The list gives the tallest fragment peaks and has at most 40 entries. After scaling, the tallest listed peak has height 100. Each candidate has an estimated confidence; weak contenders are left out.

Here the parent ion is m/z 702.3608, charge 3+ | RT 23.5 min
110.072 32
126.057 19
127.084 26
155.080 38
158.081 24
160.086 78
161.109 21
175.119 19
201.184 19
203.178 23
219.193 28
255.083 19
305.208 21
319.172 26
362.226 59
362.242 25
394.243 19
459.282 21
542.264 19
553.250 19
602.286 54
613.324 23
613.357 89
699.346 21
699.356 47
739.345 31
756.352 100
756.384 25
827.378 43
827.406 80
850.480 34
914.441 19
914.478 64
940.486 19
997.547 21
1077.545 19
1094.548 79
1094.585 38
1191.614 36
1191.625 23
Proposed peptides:
1. (+304.21)-GPPGPM(+15.99)GPPGLAGPPGESGR (confidence 99%)
Mods: an iTRAQ 8-plex tag on the N-terminus and oxidation on M6
Chemical formula: C84[13C]7H145N26[15N]O28S
Error: -3.4 ppm
Source protein: Collagen alpha-1(I) chain (Col1a1, P11087)
Location: 984-1003
Peak labels:
ion	m/z
y(8)	756.352
b(4)	613.357
y(9)	827.406
y(12)	1094.548
b(7)	914.478
y(6)	602.286
int(PG)	155.080
y(13)	1191.614
y(8)-NH3	739.345
y(3)	319.172
y(7)	699.346
b(2)	459.282
y(10)	940.486
y(12)-NH3	1077.545
y(1)	175.119

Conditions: The sample analysed here came from Mus musculus. Recorded for this sample: material: cultured fibroblast cells; time: 24 h treatment; medium: DMEM with 10% fetal bovine serum; mixed in run: normal NIH-3T3 and Ras-transformed NIH-3T3 cells treated with vehicle (DMSO), geldanamycin, PU-H71 or pochoxime A. enzyme=trypsin. Spectrometer: TripleTOF 5600.